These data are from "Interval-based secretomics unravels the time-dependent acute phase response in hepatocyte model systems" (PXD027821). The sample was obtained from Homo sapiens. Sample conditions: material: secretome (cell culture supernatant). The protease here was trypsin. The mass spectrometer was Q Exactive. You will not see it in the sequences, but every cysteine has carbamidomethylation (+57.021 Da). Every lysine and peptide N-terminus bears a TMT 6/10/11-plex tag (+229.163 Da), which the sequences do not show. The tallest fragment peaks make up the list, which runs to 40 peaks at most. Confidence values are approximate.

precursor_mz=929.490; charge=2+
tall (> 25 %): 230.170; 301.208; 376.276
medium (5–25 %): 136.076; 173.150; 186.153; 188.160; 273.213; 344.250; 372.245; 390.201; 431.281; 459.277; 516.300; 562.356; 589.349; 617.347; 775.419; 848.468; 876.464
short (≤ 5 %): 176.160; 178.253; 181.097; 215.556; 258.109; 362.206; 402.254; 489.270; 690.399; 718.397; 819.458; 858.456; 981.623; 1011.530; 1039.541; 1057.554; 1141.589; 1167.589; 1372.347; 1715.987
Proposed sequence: AASGTTGTYQEWK
Probability: 0.99
PTMs: only the fixed ones | Calculated mass: 1856.9674 Da | Backbone bonds with an ion: 12 of 12 | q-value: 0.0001 | From protein: Apolipoprotein B-100 (APOB, P04114) | Species: Homo sapiens | Order taken from the database: none
Ion assignments: 376.276 = y1+ +K, 562.356 = y2+ +W, 819.458 = y4+ +QE, 301.208 = b1+ +A, 372.245 = b2+ +A, 459.277 = b3+ +S, 516.300 = b4+ +G, 617.347 = b5+ +T, 718.397 = b6+ +T, 775.419 = b7+ +G, 876.464 = b8+ +T, 1167.589 = b10+ +YQ, 858.456 = b8-H2O+, 273.213 = a1+, 344.250 = a2+, 431.281 = a3+, 589.349 = a5+, 690.399 = a6+, 848.468 = a8+, 258.109 = internal QE, 136.076 = imm Y, 230.170 = tag ion